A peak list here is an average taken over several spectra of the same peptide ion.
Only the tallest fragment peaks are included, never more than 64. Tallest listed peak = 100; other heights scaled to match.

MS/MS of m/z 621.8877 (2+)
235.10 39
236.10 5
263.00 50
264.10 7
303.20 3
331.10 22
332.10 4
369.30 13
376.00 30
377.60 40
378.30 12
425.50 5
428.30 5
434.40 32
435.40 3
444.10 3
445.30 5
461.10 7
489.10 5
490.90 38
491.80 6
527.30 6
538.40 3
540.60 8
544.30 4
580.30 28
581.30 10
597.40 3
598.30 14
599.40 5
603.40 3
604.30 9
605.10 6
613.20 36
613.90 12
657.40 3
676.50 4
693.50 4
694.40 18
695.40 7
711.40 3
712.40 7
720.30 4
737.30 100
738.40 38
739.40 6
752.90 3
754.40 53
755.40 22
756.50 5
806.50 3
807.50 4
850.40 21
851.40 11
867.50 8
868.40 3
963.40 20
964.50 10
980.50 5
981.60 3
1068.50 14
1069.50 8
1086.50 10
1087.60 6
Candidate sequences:
- YVILPLVNRR: firm, 99%
Modified residues: none
Formula: C58H99N17O13
Calculated monoisotopic mass: 1241.7608 Da
Share of listed intensity explained: 72%
Backbone bonds with an ion: 8 of 9
Taxon: Escherichia coli
Annotation: a2 at 235.10, b2 at 263.00, y2 at 331.10, b3 at 376.00, y6^2+ at 377.60, y7^2+ at 434.40, a4 at 461.10, b4 at 489.10, y8^2+ at 490.90, y9^2+ at 540.60, y4 at 544.30, prec-H2O^2+ at 613.20, y5 at 657.40, y6-NH3 at 737.30, y6-NH3 isotope at 738.40, y6 at 754.40, y6 isotope at 755.40, y7-NH3 at 850.40, y7-NH3 isotope at 851.40, y7 at 867.50, y7 isotope at 868.40, y8-NH3 at 963.40, y8-NH3 isotope at 964.50, y8 at 980.50, y8 isotope at 981.60, b9 at 1068.50, b9 isotope at 1069.50

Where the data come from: The sample material stems from Escherichia coli. Fragmented by CID. The fragment scans are low resolution (about ±0.5 m/z).